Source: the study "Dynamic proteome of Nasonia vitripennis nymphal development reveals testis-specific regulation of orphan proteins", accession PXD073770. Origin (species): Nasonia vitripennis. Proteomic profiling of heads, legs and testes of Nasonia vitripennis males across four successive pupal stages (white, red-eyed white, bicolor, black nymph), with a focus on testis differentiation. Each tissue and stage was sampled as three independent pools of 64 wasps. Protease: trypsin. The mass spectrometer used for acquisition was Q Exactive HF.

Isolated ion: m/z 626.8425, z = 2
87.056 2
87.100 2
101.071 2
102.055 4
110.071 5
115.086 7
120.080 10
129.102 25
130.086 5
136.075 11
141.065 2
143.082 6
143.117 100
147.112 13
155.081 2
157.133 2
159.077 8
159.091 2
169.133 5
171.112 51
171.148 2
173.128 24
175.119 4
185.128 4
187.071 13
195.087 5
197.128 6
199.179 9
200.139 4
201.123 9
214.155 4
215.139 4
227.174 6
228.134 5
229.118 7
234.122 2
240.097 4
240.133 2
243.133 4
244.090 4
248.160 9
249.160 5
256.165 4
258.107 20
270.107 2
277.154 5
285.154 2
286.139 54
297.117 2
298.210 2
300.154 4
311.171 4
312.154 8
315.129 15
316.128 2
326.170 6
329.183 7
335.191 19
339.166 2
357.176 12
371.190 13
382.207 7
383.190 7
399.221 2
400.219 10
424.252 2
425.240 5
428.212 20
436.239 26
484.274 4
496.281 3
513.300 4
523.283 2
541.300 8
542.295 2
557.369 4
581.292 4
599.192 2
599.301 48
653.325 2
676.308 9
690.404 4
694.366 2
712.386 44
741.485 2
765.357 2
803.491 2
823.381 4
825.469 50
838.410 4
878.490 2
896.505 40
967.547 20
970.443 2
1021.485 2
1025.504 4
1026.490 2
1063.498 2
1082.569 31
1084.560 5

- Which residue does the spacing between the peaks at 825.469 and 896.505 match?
  Between the peaks lies a gap of 71.036, matching alanine (A), for which the residue mass is 71.037.

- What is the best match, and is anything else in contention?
  GLDAALIYTSTK
Estimated confidence: confident

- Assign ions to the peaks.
  147.112 [y1], 248.160 [y2], 335.191 [y3], 436.239 [y4], 599.301 [y5], 712.386 [y6], 825.469 [y7], 896.505 [y8], 967.547 [y9], 484.274 [y9(2+)], 1082.569 [y10], 171.112 [b2], 286.139 [b3], 357.176 [b4], 428.212 [b5], 541.300 [b6], 129.102 [y1-H2O], 130.086 [y1-NH3], 581.292 [y5-H2O], 878.490 [y8-H2O], 339.166 [b4-H2O], 523.283 [b6-H2O], 143.117 [a2], 329.183 [a4], 400.219 [a5], 513.300 [a6], 115.086 [AA-CO internal], 143.082 [AA internal], 157.133 [AL-CO internal], 159.077 [DA-CO internal], 185.128 [AL internal], 187.071 [DA internal], 199.179 [LI-CO internal], 201.123 [LD-CO internal], 227.174 [LI internal], 229.118 [LD internal], 249.160 [IY-CO internal], 256.165 [AAL internal], 258.107 [DAA internal], 277.154 [IY internal], 298.210 [ALI internal], 300.154 [LDA internal], 371.190 [LDAA internal], 136.075 [imm Y]

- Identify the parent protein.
  Cuticlin-1 (A0A7M7H8Z0), residues 137 to 148 (shared; other genes: 1).

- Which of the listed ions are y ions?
  y1, y2, y3, y4, y5, y6, y7, y8, y9 and y10.

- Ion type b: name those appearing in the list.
  b2, b3, b4, b5 and b6.

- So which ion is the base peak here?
  m/z 143.117, ion a2, the first 2 residues (GL), charge 1+, minus CO.